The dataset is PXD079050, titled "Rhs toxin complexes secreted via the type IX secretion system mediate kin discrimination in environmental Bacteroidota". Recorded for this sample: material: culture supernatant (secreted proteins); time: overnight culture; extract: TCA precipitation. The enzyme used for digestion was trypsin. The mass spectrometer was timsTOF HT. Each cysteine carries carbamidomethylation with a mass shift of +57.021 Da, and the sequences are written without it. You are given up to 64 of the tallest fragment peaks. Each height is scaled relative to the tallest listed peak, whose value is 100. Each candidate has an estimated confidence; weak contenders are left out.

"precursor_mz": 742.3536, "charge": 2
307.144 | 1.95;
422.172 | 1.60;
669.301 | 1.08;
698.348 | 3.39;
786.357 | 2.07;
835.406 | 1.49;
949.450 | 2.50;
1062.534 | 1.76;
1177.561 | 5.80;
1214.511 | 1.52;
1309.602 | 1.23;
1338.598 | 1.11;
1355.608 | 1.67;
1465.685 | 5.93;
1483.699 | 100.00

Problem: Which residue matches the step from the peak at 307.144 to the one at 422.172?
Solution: Observed difference: 115.028. Matching residue: aspartate (D). Residue mass: 115.027.

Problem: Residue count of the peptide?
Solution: Residue count: 12.

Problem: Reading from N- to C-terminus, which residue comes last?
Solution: Lysine [K].

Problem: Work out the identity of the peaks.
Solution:
ion	m/z
y2	307.144
y3	422.172
b11^2	669.301
b6	698.348
y6	786.357
b7	835.406
b8	949.450
b9	1062.534
b10	1177.561
y10	1214.511
p	1483.699

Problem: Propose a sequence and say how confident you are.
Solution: LRPESDHNIDCK (confidence 99%)

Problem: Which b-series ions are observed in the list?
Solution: b6, b7, b8, b9, b10 and b11.

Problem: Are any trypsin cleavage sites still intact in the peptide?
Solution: No.